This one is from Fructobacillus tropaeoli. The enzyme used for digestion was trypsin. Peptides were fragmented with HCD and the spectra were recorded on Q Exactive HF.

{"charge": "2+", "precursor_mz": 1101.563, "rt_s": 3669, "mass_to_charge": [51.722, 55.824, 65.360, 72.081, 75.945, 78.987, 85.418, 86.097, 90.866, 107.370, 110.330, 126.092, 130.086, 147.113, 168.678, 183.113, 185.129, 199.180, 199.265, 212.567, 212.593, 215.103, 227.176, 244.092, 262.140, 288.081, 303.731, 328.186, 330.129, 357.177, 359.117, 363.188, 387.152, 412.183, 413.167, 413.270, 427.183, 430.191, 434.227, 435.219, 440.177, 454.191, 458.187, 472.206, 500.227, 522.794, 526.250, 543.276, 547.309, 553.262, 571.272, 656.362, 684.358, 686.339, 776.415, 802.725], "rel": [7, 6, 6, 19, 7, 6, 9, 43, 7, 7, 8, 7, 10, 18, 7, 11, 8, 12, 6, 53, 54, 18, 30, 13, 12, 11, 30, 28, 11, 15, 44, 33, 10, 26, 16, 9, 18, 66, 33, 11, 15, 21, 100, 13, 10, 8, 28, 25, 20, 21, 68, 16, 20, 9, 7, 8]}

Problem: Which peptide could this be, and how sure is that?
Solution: AGDDVIIITGDQDLTQLATDK
Probability: 0.99

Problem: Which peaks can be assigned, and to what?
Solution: {"y1": 147.113, "y2": 262.140, "y3": 363.188, "y4": 434.227, "y5": 547.309, "y7": 776.415, "b3": 244.092, "b4": 359.117, "b5": 458.187, "b6": 571.272, "b7": 684.358, "y1-NH3": 130.086, "b5-H2O": 440.177, "b6-H2O": 553.262, "a5": 430.191, "a6": 543.276, "a7": 656.362, "internal LA": 185.129, "internal II-CO": 199.180, "internal DV": 215.103, "internal II": 227.176, "internal GDD": 288.081, "internal DVI": 328.186, "internal DDV": 330.129, "internal QDL": 357.177, "internal GDDV": 387.152, "internal DQDL": 472.206, "immonium V": 72.081, "immonium L/I": 86.097}

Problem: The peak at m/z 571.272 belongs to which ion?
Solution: The annotation at m/z 571.272 is b6, which stands for the first 6 residues (AGDDVI), charge 1+.

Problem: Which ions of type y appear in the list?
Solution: y1, y2, y3, y4, y5 and y7.